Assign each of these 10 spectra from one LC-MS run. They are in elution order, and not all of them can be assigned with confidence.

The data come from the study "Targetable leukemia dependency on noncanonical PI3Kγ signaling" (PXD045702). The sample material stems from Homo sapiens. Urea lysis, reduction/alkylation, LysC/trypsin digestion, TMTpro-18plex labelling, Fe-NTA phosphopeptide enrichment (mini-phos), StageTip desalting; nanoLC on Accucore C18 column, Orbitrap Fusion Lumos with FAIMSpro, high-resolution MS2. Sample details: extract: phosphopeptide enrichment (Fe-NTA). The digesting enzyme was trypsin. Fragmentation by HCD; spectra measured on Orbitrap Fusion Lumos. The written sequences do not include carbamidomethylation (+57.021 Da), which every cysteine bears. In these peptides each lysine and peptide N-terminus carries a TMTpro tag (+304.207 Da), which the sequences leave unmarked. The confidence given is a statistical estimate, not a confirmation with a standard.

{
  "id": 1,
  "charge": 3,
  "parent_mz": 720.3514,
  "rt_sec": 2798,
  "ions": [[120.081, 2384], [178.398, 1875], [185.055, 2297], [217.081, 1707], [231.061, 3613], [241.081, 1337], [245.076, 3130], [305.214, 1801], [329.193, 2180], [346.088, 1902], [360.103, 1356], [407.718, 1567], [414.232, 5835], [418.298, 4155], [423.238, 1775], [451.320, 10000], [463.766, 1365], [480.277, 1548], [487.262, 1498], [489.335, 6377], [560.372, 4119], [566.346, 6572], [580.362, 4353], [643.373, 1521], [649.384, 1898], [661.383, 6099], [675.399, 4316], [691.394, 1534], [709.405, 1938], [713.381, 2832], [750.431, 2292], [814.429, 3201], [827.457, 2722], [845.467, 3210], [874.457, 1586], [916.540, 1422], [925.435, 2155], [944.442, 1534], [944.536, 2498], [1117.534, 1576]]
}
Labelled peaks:
tag ion	305.214
y4^2	407.718
y1	451.320
y2	566.346
y3-CH4SO	649.384
b4-H3PO4	661.383
y3	713.381
y4-CH4SO	750.431
y4	814.429
b6-H3PO4	845.467
b6-H2O	925.435
b7-H3PO4	944.536
y7	1117.534
Interpretation: SISS[+79.9663]PSVSSETM[+15.9949]DK, moderate, 70%; or SIS[+79.9663]SPSVSSETM[+15.9949]DK, very weak, 25%
The doubt is over which residue is modified.

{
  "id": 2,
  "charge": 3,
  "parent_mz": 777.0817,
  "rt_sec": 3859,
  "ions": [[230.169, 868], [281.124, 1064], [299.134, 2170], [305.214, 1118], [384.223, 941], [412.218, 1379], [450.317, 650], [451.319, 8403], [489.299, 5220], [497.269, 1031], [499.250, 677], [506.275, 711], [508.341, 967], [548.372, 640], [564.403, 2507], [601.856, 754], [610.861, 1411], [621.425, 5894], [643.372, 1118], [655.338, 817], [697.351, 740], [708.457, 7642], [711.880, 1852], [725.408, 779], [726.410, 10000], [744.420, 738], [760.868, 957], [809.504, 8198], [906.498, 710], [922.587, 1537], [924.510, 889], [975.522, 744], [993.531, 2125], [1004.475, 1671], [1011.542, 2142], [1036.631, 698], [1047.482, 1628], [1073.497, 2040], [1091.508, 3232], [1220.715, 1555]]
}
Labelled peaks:
int(PSN-H2O)	281.124
int(PSN)	299.134
tag ion	305.214
int(PSNL)	412.218
y1	451.319
b2	489.299
y2	564.403
y9-H2O^2	601.856
y9^2	610.861
y3	621.425
b4	643.372
y4	708.457
b5-H3PO4	726.410
precursor-H3PO4^3	744.420
y5	809.504
y6	922.587
b7-H3PO4	924.510
b7-H2O	1004.475
b8-H3PO4	1011.542
y7	1036.631
b8-H2O	1091.508
y9	1220.715
Interpretation: PSPGT[+79.9663]PTSPSNLTSGLK, weak, 60%; or PSPGTPTS[+79.9663]PSNLTSGLK, very weak, 30%; or PSPGTPT[+79.9663]SPSNLTSGLK, very weak, 10%
The doubt is over which residue is modified.

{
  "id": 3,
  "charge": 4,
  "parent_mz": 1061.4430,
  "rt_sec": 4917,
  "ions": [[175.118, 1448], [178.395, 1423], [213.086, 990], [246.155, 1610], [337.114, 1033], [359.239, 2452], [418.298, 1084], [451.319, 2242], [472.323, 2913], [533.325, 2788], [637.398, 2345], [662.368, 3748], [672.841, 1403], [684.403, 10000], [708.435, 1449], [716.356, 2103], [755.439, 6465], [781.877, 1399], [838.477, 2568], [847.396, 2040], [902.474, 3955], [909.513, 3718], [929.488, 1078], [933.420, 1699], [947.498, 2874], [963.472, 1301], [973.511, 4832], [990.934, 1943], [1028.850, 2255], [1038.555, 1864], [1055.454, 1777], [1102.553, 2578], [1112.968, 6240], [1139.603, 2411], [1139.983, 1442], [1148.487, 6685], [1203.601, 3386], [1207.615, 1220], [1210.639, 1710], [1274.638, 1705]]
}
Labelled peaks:
y1	175.118
int(PD)	213.086
y2	246.155
y3	359.239
b1	418.298
y4	472.323
b2	533.325
b3	662.368
b9^2	672.841
y6	684.403
b10^2	716.356
y7	755.439
b11^2	781.877
y8-CH4SO	838.477
b12^2	847.396
y8	902.474
y9-CH4SO	909.513
b6-H2O	929.488
b14^2	933.420
b6	947.498
y9	973.511
b15^2	990.934
y10-CH4SO	1038.555
b16^2	1055.454
y10	1102.553
b17^2	1112.968
y11-CH4SO	1139.603
y21-H3PO4^2	1139.983
b18^2	1148.487
y11	1203.601
b8	1207.615
y12-CH4SO	1210.639
y12	1274.638
Interpretation: IDEPSTPYHSMMGDDEDACS[+79.9663]DTEATEAM[+15.9949]APDILAR via the M+1 peak, moderate, 65%; or IDEPSTPYHSMMGDDEDACSDT[+79.9663]EATEAM[+15.9949]APDILAR via the M+1 peak, very weak, 35%
The doubt is over which residue is modified.

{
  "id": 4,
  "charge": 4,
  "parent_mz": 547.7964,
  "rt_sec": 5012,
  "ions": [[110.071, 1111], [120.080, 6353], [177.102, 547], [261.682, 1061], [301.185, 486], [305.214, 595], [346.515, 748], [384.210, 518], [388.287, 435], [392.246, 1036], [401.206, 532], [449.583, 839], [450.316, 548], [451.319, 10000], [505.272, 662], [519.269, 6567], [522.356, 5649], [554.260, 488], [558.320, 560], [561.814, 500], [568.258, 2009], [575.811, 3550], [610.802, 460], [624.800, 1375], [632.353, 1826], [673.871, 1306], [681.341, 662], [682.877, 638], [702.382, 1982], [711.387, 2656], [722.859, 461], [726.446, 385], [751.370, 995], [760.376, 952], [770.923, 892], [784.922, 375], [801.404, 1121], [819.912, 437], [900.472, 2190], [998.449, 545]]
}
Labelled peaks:
imm(H)	110.071
imm(F)	120.080
y2^2	261.682
tag ion	305.214
b1	392.246
y1	451.319
b8-H3PO4^2	519.269
y2	522.356
b3-H3PO4	558.320
b8^2	568.258
b9-H3PO4^2	575.811
b9^2	624.800
b10-H3PO4^2	632.353
b10^2	681.341
b11-H3PO4^2	682.877
b12-H3PO4^2	711.387
b11-H2O^2	722.859
y4	726.446
b12-H2O^2	751.370
b12^2	760.376
b13-H3PO4^2	784.922
b6-H3PO4	801.404
b7-H3PO4	900.472
b7	998.449
Interpretation: SPS[+79.9663]AGDVHILTGFAK, moderate, 80%; or S[+79.9663]PSAGDVHILTGFAK, very weak, 15%
The doubt is over which residue is modified.

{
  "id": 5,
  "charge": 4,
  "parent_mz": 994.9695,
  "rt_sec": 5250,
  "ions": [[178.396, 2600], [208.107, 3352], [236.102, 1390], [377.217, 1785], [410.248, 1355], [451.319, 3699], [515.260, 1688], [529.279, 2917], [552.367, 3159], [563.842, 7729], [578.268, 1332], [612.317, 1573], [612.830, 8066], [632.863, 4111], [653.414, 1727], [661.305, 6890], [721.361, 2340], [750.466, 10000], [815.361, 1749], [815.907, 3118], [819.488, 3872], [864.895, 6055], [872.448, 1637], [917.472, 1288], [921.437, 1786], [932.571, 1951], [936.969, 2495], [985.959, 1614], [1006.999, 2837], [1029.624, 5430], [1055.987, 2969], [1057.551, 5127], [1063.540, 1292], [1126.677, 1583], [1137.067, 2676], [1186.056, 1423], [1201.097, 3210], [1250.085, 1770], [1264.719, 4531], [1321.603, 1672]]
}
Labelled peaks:
y5-H3PO4^2	410.248
y1	451.319
b6-H3PO4^2	529.279
y2	552.367
y8-H3PO4^2	563.842
b6^2	578.268
y8^2	612.830
y3	653.414
b8-H3PO4^2	661.305
b3	721.361
y4	750.466
b10^2	815.361
b11-H3PO4^2	815.907
y5-H3PO4	819.488
b11^2	864.895
b12-H3PO4^2	872.448
y5	917.472
b12^2	921.437
y6-H3PO4	932.571
b13-H3PO4^2	936.969
b13^2	985.959
y7-H3PO4	1029.624
b15-H2O^2	1055.987
b6-H3PO4	1057.551
y8-H3PO4	1126.677
b17-H3PO4^2	1137.067
b17^2	1186.056
b18-H3PO4^2	1201.097
b18^2	1250.085
b8-H3PO4	1321.603
Interpretation: CQQPRT[+79.9663]PS[+79.9663]PLVLEGTIEQSS[+79.9663]PPLS[+79.9663]PTTK, strong, 95%; or CQQPRT[+79.9663]PS[+79.9663]PLVLEGTIEQS[+79.9663]SPPLS[+79.9663]PTTK, very weak, 5%
The doubt is over which residue is modified.
Chemical formula: C147[13C]14H272N38[15N]4O63P4S; Backbone bonds with an ion: 14 of 27; Residues whose order the peaks leave open: C1-Q3, P4-T6, P7-L10, G14-E17, S19-S20, P21-L23

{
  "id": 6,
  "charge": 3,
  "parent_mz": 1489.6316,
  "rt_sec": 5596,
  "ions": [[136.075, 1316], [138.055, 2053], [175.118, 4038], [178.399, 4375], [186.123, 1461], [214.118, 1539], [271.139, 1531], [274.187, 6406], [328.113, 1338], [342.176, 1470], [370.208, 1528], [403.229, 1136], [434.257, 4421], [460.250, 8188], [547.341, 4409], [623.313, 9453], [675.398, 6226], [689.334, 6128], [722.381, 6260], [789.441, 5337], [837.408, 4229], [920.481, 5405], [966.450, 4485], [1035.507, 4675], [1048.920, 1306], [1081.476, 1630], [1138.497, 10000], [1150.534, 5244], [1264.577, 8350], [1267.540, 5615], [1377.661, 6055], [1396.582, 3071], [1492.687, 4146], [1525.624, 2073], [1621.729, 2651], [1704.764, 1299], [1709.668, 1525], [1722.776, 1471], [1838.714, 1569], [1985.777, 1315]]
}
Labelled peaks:
imm(Y)	136.075
y1	175.118
int(VN-CO)	186.123
int(VN)	214.118
int(GVN)	271.139
y2	274.187
int(NVQ)	342.176
int(GVNV)	370.208
y3	403.229
b1	434.257
y4	460.250
b2	547.341
y5	623.313
b3	675.398
y6	722.381
b4	789.441
y7	837.408
b5	920.481
y8	966.450
b6	1035.507
y9	1081.476
y10	1138.497
b7	1150.534
b8	1264.577
y11	1267.540
b9	1377.661
y12	1396.582
b10	1492.687
y13	1525.624
b11	1621.729
b12-H2O	1704.764
y15-H3PO4	1709.668
b12	1722.776
y16-H3PO4	1838.714
y17-H3PO4	1985.777
Interpretation: EIQNMDDNIDETYGVNVQFES[+79.9663]DEEEGDEDVYGEVR via the M+1 peak, strong, 95%
Chemical formula: C177[13C]7H275N44[15N]2O79PS; Backbone bonds with an ion: 25 of 34; Residues whose order the peaks leave open: Y13-D22

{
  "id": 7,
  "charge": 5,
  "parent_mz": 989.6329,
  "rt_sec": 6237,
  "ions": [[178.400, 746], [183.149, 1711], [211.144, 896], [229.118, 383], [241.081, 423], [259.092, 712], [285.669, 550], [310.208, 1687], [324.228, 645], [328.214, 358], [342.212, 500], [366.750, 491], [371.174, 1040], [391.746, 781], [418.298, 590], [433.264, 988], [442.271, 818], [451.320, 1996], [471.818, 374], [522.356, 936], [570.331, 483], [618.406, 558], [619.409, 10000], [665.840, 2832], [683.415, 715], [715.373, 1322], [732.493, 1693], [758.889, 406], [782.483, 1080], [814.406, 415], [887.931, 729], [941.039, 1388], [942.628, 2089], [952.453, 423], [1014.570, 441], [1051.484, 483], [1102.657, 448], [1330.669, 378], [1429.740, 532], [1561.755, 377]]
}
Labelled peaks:
int(PI-CO)	183.149
int(PI)	211.144
int(EV)	229.118
int(EE-H2O)	241.081
int(EE)	259.092
b2^2	285.669
y3^2	310.208
int(PIL)	324.228
b3^2	342.212
y4^2	366.750
int(LCP)	371.174
b4^2	391.746
b5-H2O^2	433.264
b1	442.271
y1	451.320
y6^2	471.818
y2	522.356
b2	570.331
y3	619.409
b9^2	665.840
b3	683.415
b10^2	715.373
y4	732.493
b11^2	758.889
b4	782.483
b12-H2O^2	814.406
b13^2	887.931
y6	942.628
b14^2	952.453
b6	1014.570
b16-H3PO4^2	1051.484
y7	1102.657
b9	1330.669
b10	1429.740
Interpretation: HQIVTMSNDVSEEES[+79.9663]EEEEEDS[+79.9663]DEEEVELCPILPAK via the M+1 peak, strong, 85%
Chemical formula: C187[13C]14H320N44[15N]4O87P2S2; Backbone bonds with an ion: 16 of 35; Residues whose order the peaks leave open: T5-M6, S7-D9, S15-L29, P31-I32

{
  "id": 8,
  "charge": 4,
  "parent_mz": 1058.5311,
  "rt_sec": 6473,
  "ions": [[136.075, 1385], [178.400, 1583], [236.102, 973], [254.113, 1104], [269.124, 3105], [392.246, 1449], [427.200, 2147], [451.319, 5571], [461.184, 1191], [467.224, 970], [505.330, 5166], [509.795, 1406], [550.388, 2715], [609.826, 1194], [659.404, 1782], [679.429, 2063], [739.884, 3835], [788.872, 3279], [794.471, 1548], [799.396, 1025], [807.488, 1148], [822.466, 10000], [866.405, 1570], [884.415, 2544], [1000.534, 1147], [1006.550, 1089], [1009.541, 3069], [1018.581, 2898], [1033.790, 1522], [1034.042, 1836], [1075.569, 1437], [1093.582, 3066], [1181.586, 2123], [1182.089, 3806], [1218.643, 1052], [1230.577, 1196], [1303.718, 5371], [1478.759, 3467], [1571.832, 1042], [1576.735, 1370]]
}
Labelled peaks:
imm(Y)	136.075
int(PGN)	269.124
b1	392.246
int(TPPM)	427.200
y1	451.319
int(PGNPT)	467.224
b2	505.330
y6^2	509.795
y2	550.388
y8-H3PO4^2	609.826
b4	659.404
y3	679.429
y10-H3PO4^2	739.884
y10^2	788.872
a5	794.471
y4	807.488
b5	822.466
b7	1006.550
y6	1018.581
b8-H2O	1075.569
b8	1093.582
y19-H3PO4^2	1181.586
y19-H3PO4^2 iso1	1182.089
y8-H3PO4	1218.643
y19^2	1230.577
b10	1303.718
y10-H3PO4	1478.759
b13	1571.832
y10	1576.735
Interpretation: SIPGYPSSPLPGNPTPPMTPSSSVPYMS[+79.9663]PNQEVK via the M+2 peak, strong, 90%
Chemical formula: C173[13C]14H293N40[15N]4O60PS2; Backbone bonds with an ion: 15 of 33; Residues whose order the peaks leave open: P3-G4, P6-S7, P9-L10, P11-N13, P14-T15, P16-V24, P25-S28, P29-N30

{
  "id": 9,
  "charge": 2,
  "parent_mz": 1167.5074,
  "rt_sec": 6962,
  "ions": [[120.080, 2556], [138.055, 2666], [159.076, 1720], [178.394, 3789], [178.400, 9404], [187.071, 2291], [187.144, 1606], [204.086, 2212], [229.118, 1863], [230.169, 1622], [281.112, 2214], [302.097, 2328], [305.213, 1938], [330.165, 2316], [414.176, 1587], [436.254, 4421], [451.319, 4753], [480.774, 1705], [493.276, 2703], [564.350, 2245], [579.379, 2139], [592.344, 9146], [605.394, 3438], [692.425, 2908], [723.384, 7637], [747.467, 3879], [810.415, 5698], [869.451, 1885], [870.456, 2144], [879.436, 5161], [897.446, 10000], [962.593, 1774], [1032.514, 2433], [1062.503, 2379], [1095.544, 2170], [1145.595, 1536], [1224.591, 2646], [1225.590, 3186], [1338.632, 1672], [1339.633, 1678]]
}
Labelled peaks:
imm(F)	120.080
int(DA-CO)	159.076
int(DA)	187.071
int(LD)	229.118
y2	281.112
int(DAD)	302.097
tag ion	305.213
int(TLD)	330.165
b1	436.254
b2	493.276
a3	564.350
b3	592.344
b4	723.384
b5	810.415
a6	869.451
a6 iso1	870.456
b6-H2O	879.436
b6	897.446
b8	1095.544
b9	1224.591
b9 iso1	1225.590
b10	1338.632
b10 iso1	1339.633
Interpretation: MGVMSSPTENS[+79.9663]FTLDADF via the M+1 peak, weak, 55%; or MGVMSSPTENSFT[+79.9663]LDADF via the M+1 peak, weak, 45%
The doubt is over which residue is modified.

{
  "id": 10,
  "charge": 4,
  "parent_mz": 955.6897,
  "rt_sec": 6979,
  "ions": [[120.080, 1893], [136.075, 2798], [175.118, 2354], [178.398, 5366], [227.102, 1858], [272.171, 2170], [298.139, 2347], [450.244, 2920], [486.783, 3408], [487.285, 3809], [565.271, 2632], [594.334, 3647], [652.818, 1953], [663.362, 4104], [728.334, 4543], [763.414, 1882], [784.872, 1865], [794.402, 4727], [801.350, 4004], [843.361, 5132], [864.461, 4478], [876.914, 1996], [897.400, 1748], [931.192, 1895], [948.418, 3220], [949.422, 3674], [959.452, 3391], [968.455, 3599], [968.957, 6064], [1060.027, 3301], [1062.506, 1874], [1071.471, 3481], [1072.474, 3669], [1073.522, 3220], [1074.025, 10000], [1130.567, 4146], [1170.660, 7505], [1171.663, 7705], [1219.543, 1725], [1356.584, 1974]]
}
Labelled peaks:
imm(F)	120.080
imm(Y)	136.075
y1	175.118
y3	450.244
y4	565.271
b4	663.362
y5	728.334
b5	794.402
y6	843.361
b16-H2O^2	959.452
b16^2	968.455
b16^2 iso1	968.957
y8	1071.471
y8 iso1	1072.474
b18^2	1073.522
b18^2 iso1	1074.025
Interpretation: SAAEMYGSVTEHPSPSPLLSSS[+79.9663]FDLDYDFQR via the M+2 peak, very weak, 25%; or SAAEMYGSVTEHPSPSPLLSS[+79.9663]SFDLDYDFQR via the M+2 peak, very weak, 25%; or SAAEMYGSVTEHPSPSPLLS[+79.9663]SSFDLDYDFQR via the M+2 peak, very weak, 20%; or SAAEMYGS[+79.9663]VTEHPSPSPLLSSSFDLDYDFQR via the M+2 peak, very weak, 10%
The doubt is over which residue is modified.